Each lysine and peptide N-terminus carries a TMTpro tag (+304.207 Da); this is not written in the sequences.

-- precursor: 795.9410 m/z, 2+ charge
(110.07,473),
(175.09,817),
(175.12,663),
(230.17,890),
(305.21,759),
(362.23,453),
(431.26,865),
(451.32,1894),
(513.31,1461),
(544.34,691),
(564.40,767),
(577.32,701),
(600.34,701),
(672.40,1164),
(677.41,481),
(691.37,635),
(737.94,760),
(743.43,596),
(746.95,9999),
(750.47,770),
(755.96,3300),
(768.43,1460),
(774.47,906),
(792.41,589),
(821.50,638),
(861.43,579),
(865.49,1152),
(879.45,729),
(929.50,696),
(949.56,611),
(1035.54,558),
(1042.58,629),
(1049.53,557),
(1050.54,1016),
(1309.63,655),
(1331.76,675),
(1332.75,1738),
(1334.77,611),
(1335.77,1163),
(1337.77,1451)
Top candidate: GS(ph)LGAAGELK
Posterior probability: 98%
Competing matches: nothing close
Modified residues: phosphorylation on S2
Formula: C54[13C]14H118N13[15N]4O23P
Monoisotopic mass: 1589.8675 Da
Error: -0.0 ppm
Share of listed intensity explained: 45%
Peak identities:
mz,ion
746.95,p-H3PO4++
451.32,y1+
672.40,b5-H3PO4+
431.26,b2-H3PO4+
750.47,y4+
564.40,y2+
305.21,intact tag
929.50,b8-H3PO4+
544.34,b3-H3PO4+
821.50,y5+
1042.58,b9-H3PO4+
949.56,y7+
743.43,b6-H3PO4+
362.23,b1+

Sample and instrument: Sample details: fraction: 1. Cleaved with trypsin. The experiment used HCD for fragmentation.